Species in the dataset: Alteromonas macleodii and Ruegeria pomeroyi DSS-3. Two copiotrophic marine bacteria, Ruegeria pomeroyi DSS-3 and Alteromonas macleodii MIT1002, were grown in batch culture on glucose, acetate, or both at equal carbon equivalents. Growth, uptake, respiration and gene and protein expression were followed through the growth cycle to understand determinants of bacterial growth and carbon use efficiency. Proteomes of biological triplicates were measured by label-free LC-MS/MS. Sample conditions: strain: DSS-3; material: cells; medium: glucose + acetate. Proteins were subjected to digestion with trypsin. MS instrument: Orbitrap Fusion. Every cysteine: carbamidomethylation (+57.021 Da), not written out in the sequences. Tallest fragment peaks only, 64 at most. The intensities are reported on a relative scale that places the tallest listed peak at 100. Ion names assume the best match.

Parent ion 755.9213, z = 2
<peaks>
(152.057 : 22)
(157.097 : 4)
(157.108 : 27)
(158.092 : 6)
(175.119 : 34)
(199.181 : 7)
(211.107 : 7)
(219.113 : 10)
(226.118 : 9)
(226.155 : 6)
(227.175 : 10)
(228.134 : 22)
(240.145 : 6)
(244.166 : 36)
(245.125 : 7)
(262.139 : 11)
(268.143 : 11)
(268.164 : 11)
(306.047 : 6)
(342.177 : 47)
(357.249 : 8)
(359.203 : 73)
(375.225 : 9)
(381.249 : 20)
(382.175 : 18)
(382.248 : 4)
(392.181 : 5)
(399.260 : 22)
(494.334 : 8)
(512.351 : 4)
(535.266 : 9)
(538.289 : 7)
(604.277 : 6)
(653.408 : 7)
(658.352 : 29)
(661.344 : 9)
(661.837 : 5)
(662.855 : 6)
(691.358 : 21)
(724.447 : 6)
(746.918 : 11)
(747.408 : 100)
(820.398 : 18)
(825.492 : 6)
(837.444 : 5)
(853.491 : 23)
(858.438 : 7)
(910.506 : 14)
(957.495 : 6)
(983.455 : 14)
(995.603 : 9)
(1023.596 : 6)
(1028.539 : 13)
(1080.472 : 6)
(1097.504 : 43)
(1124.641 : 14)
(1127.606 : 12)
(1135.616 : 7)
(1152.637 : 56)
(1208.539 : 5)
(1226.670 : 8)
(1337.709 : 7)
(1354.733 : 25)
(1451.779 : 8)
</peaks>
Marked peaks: 157.108 (y1-18); 158.092 (y1-17); 175.119 (y1); 228.134 (internal-QV); 245.125 (y2-17); 268.143 (b2-17); 342.177 (y3-17); 359.203 (y3); 653.408 (b6); 658.352 (y6); 724.447 (b7); 746.918 (prec-18^2); 747.408 (prec-17^2); 825.492 (a8); 853.491 (b8); 858.438 (y8); 910.506 (b9); 957.495 (y9); 995.603 (a10); 1023.596 (b10); 1028.539 (y10); 1124.641 (a11); 1127.606 (y11); 1135.616 (b11-17); 1152.637 (b11); 1226.670 (y12); 1337.709 (y13-17); 1354.733 (y13)
Sequence: RQVVAVAEGIEPSR
Probability correct: 99%
Theoretical neutral mass: 1509.8263 Da
Error: +1.1 ppm
Matched intensity: 60%
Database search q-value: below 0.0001
Observed mass: 1509.828 Da
Stretches of unproven order: P12-S13